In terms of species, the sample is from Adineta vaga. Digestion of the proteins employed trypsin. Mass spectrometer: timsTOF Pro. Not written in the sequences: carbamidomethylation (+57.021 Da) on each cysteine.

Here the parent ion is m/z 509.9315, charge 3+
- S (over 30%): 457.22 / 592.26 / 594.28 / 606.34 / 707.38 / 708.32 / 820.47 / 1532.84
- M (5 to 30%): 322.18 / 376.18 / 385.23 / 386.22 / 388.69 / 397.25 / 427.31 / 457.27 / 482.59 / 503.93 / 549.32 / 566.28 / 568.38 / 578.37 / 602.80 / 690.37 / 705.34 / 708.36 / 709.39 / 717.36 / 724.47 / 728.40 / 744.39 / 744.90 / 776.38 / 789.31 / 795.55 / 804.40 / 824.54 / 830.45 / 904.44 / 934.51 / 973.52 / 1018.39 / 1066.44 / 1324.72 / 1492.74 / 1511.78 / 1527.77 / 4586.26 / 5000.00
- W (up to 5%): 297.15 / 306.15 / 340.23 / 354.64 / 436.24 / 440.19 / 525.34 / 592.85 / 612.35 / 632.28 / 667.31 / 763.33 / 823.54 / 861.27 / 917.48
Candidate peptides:
  RANDHNITGINFR, probability 99%
PTMs: none; Elemental formula: C64H102N24O20; Calculated mass: 1526.7702 Da; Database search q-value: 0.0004; Stretches of unproven order: R1-D4, F12-R13
Assignments: y_2 at 322.18 | y_3 at 436.24 | y_4 at 549.32 | y_5 at 606.34 | y_6 at 707.38 | y_7 at 820.47 | y_8 at 934.51 | b_4 at 457.22 | b_5 at 594.28 | b_6 at 708.32 | y_8-NH3 at 917.48 | b_4-NH3 at 440.19 | b_8-H2O at 904.44 | parent-H2O 3+ at 503.93 | parent at 1527.77